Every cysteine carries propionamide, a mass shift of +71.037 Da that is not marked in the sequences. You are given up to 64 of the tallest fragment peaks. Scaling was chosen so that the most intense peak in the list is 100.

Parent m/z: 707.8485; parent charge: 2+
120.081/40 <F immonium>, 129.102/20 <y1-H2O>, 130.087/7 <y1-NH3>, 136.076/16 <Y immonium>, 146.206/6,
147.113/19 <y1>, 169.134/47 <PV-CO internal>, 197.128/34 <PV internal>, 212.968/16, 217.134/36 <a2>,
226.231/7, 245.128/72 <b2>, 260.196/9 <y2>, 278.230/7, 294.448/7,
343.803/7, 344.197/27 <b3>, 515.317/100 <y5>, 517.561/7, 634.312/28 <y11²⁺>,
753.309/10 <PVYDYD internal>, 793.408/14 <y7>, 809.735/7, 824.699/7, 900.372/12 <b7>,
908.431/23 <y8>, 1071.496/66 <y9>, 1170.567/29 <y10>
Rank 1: FPVYDYDPASLK
How sure: firm, 99%
Monoisotopic mass: 1413.6816 Da; Explained intensity: 89%; Cleavages seen: 8 of 11; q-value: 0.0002; Taxon: Bos taurus; Cleavage: one end was not made by the enzyme; Stretches of unproven order: Y6-D7, P8-S10

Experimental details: Sample source (organism): Bos taurus. Recorded for this sample: strain: German Holstein; material: kidney cortex and medulla; medium: total mixed ration, 15% crude protein. Protein cleavage by trypsin. The mass spectrometer used for acquisition was Q Exactive HF.